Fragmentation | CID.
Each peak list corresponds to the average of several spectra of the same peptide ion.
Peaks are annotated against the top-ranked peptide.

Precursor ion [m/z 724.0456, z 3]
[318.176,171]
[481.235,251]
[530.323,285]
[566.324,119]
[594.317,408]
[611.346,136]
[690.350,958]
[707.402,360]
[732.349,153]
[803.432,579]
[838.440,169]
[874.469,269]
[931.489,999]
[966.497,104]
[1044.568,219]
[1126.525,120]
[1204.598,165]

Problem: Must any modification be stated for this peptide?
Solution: Yes. On the peptide: carbamidomethylation on C9 and carbamidomethylation on C14.

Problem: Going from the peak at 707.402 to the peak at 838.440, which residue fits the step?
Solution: Gap of 131.038 observed, consistent with residue mass 131.040 for methionine (M).

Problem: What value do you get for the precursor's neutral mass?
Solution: Mass (neutral) 2169.115 Da, computed as (m/z − 1.00728) × 3.

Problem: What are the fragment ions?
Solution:
530.323  y6
690.350  y7 +C[+57.0215]
803.432  y8 +I
874.469  y9 +A
931.489  y10 +G
1044.568  y11 +L
1204.598  y12 +C[+57.0215]
732.349  y14(2+) +MQ
318.176  b3 +AVF
481.235  b4 +Y
594.317  b5 +I
707.402  b6 +I
838.440  b7 +M
966.497  b8 +Q
1126.525  b9 +C[+57.0215]
566.324  a5

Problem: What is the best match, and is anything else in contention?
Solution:
1) AVFYIIMQC[+57.0215]LGAIC[+57.0215]GAGVVK (confidence 99%)

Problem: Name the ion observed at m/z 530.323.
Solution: The ion y6 accounts for m/z 530.323: the last 6 residues (GAGVVK), charge 1+.